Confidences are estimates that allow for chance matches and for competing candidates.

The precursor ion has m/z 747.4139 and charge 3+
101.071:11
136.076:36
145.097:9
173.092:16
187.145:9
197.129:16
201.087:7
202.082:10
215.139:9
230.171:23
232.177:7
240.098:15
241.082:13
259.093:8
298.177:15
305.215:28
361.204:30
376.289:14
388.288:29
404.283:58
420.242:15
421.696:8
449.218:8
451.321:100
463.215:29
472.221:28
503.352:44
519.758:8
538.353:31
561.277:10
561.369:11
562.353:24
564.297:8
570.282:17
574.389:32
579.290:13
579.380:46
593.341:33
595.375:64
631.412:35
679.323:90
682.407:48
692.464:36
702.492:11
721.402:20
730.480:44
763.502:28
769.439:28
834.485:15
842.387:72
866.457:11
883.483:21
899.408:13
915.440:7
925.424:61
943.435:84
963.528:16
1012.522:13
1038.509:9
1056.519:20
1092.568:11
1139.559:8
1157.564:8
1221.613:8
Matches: {"C(cam)K(tmtpro)QLEEEQQALQK(tmtpro)": "99%"}
PTMs: carbamidomethylation on C1, a TMTpro tag on K2 and a TMTpro tag on K13
Theoretical neutral mass: 2239.2128 Da
Cleavages seen: 10 of 12
Species: Mus musculus
Observed mass: 2239.220 Da
Marked peaks: 101.071 -> immonium Q | 305.215 -> intact tag | 361.204 -> b3++ | 451.321 -> y1 | 561.369 -> y2-H2O | 562.353 -> y2-NH3 | 579.380 -> y2 | 593.341 -> b2 | 692.464 -> y3 | 721.402 -> b3 | 763.502 -> y4 | 834.485 -> b4 | 963.528 -> b5 | 1092.568 -> b6 | 1221.613 -> b7

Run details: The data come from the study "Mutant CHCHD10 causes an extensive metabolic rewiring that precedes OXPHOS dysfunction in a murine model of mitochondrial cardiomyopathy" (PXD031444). The biological source of the sample is Mus musculus. Sample conditions: material: heart. The protease here was trypsin. Measured on Orbitrap Fusion Lumos (HCD).